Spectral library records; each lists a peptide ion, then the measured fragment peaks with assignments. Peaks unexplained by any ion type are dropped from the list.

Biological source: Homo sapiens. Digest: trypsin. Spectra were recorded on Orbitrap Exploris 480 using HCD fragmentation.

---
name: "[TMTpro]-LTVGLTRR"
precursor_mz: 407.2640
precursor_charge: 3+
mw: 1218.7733
ions:
  112.087: 25  # imm R-NH3
  157.108: 7  # y1-H2O
  175.119: 100  # y1
  305.214: 21  # tag ion
  390.303: 7  # a1
  401.747: 11  # y7^2+
  415.241: 19  # y3-NH3
  418.298: 48  # b1
  432.266: 8  # y3
  501.336: 19  # b2-H2O
  519.345: 54  # b2
  528.324: 10  # y4-NH3
  585.346: 77  # y5-NH3
  602.372: 22  # y5
  675.436: 17  # b4
  684.414: 30  # y6-NH3
  701.440: 10  # y6
  785.461: 69  # y7-NH3
  788.518: 7  # b5
  802.489: 22  # y7
Posterior probability: 99%

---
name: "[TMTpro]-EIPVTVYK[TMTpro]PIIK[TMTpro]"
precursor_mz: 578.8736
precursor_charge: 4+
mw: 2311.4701
ions:
  136.075: 22  # imm Y
  169.133: 7  # internal PV-CO
  173.128: 10  # internal VT-CO
  183.149: 20  # internal IP-CO
  197.128: 2  # internal PV
  201.123: 4  # internal VT
  211.144: 11  # internal IP
  280.165: 15  # internal PVT-H2O
  298.176: 6  # internal PVT
  305.214: 41  # tag ion
  387.774: 5  # y4^2+
  406.262: 2  # a1
  434.256: 35  # b1
  451.319: 30  # y1
  519.346: 7  # a2
  529.330: 2  # b2-H2O
  547.340: 100  # b2
  564.403: 37  # y2
  596.372: 16  # internal YK[TMTpro]
  603.923: 8  # y5^2+
  644.394: 2  # b3
  677.487: 8  # y3
  685.457: 5  # y6^2+
  695.442: 6  # internal VYK[TMTpro]
  715.467: 5  # a4
  734.989: 2  # y7^2+
  743.460: 19  # b4
  756.530: 2  # y4-H2O
  769.976: 5  # b8^2+
  774.540: 54  # y4
  785.514: 3  # y8^2+
  796.488: 9  # internal TVYK[TMTpro]
  826.499: 23  # b5-H2O
  844.509: 16  # b5
  925.567: 3  # b6-H2O
  943.579: 4  # b6
Posterior probability: 99%